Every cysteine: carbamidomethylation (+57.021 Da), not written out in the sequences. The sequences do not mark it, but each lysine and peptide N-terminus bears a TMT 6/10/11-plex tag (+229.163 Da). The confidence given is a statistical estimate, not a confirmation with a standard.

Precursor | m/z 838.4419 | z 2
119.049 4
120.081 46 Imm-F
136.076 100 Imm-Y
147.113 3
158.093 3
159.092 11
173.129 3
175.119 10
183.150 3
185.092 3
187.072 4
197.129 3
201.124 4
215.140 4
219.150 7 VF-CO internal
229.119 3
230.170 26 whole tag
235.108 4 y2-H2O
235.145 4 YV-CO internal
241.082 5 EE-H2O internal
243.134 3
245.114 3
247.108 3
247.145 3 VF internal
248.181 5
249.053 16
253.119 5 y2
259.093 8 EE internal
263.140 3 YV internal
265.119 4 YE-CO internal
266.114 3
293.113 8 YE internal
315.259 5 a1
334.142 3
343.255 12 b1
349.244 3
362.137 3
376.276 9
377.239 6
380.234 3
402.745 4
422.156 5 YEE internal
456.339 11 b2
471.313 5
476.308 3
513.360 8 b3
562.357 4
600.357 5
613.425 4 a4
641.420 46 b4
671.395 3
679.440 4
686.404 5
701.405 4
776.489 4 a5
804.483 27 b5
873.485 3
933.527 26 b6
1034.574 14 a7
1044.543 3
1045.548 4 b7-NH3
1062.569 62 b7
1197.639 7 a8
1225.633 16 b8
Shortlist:
1. ILGQYEEYVVFS [near certain]
Chemical formula: C77[13C]4H119N14[15N]O23; Calculated monoisotopic mass: 1674.8708 Da; Mass error: -0.9 ppm; Matched intensity: 74%; Backbone bonds with an ion: 9 of 11; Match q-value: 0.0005; Source protein: N-sulfoglucosamine sulfohydrolase (Sgsh, Q9VE24); Protein positions: 513-524; Taxon: Drosophila melanogaster

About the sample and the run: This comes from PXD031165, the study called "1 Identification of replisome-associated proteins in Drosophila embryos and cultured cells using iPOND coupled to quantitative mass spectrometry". Biological source: Drosophila melanogaster. Sample conditions: extract: iPOND streptavidin pull-down of EdU-labelled nascent chromatin; multiplexed conditions: EdU pulse and thymidine chase replicates. Digestion of the proteins employed trypsin. Fragment ions were generated by HCD.